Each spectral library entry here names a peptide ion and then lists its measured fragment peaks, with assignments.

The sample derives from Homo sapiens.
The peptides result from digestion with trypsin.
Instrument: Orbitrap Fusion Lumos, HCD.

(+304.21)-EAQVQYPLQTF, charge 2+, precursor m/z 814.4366
120.081 7 immonium F
136.076 15 immonium Y
166.086 14 y1
178.403 5
178.410 43
183.149 24 PL-CO internal
211.144 18 PL internal
212.103 7 QT-H2O internal
213.087 6
228.134 6 QV internal
228.171 6
230.114 8 QT internal
242.150 5 LQ internal
267.134 6 y2
317.181 7
335.150 6
339.203 38 PLQ internal
360.155 7
366.715 13
377.182 16 y3-H2O
395.193 7 y3
422.240 5
434.257 17 b1
440.250 9 PLQT internal
502.266 6 QYPL internal
505.295 15 b2
512.275 6
587.319 7 y5-H2O
605.329 13 y5
605.360 5 a3
633.353 66 b3
704.427 9 a4
732.421 50 b4
749.448 8
832.485 11 a5
860.479 100 b5
979.552 8
995.547 20 a6
1023.542 59 b6
1233.679 7 b8
ID confidence: near certain, 99%

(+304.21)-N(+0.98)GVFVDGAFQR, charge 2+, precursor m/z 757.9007
120.081 8 immonium F
149.502 5
149.511 6
149.516 9
149.521 9
149.526 17
149.531 13
149.536 22
149.541 44
149.547 35
149.552 14
149.557 17
149.562 14
149.567 9
149.572 9
149.582 6
175.119 17 y1
178.408 27
230.170 7
286.151 6 y2-NH3
305.215 6 tag ion
323.225 6
420.242 35 b1
433.220 6 y3-NH3
576.331 7 b3
578.304 100 y5
723.400 10 b4
725.921 17
827.498 13
937.495 16 b6
1065.552 8 b8
1095.556 93 y10
1210.583 7
1342.650 6
1352.658 7
1353.655 25
1354.654 34
1357.665 19
1358.668 24
1359.672 34
ID confidence: near certain, 99%

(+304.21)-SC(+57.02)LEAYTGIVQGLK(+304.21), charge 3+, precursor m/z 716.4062
136.076 3 immonium Y
175.119 2
178.408 100
178.414 2
178.417 2
215.139 6
321.209 7
322.187 3
397.706 2
433.224 3
451.320 10 y1
522.357 2
531.302 2
564.404 3 y2
584.785 2
621.425 7 y3
623.291 2
645.424 3
696.353 3
703.468 5
710.362 3
732.458 3 y4-NH3
749.484 3 y4
794.404 4 b4
848.551 3 y5
865.440 6 b5
879.491 2
910.498 2
945.574 2
963.958 2
984.968 2
986.463 2
987.973 2
993.475 3
993.975 5
995.982 5
1028.505 2 b6
1186.570 5 b8
1299.666 2 b9
1821.787 4
ID confidence: near certain, 99%

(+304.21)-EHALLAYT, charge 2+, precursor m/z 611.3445
110.071 2 immonium H
136.076 12 immonium Y
178.403 1
178.410 11
185.128 1 AL internal
207.113 4 AY-CO internal
235.108 1 AY internal
265.118 3 y2-H2O
272.164 3
281.186 2
283.129 5 y2
286.162 47
298.213 2 ALL internal
307.683 5
321.681 100
336.156 2 y3-H2O
364.225 17
378.223 78 b4++
420.767 7
432.242 3
434.258 6 b1
434.765 28 b5++
451.321 2
470.283 7 b6++
531.311 2
543.322 1 a2
571.317 10 b2
579.379 1
614.359 2 a3
642.354 19 b3
644.394 1
659.381 1
692.464 2
727.443 2 a4
755.438 12 b4
772.455 1
791.532 2
868.522 6 b5
939.558 4 b6
1065.640 3
ID confidence: near certain, 99%

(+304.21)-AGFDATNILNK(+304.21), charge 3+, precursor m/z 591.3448
120.081 13 immonium F
136.076 18
155.081 12
178.404 33
178.410 100
200.139 11
216.097 11 TN internal
230.170 13
263.139 29
305.214 29 tag ion
348.188 12
388.288 16
425.225 30
433.274 16 b2
434.230 14
451.320 76 y1
482.247 11
539.330 13 y7++
565.363 84 y2
580.342 22 b3
637.399 22
638.330 22
678.447 68 y3
679.434 15
695.369 82 b4
728.395 21
766.406 50 b5
806.445 18
806.944 24
808.449 11
808.950 15
809.453 24
849.443 27 b6-H2O
867.454 25 b6
898.500 26
919.489 14
981.496 63 b7
1452.745 14
1462.782 16
1464.780 11
ID confidence: near certain, 99%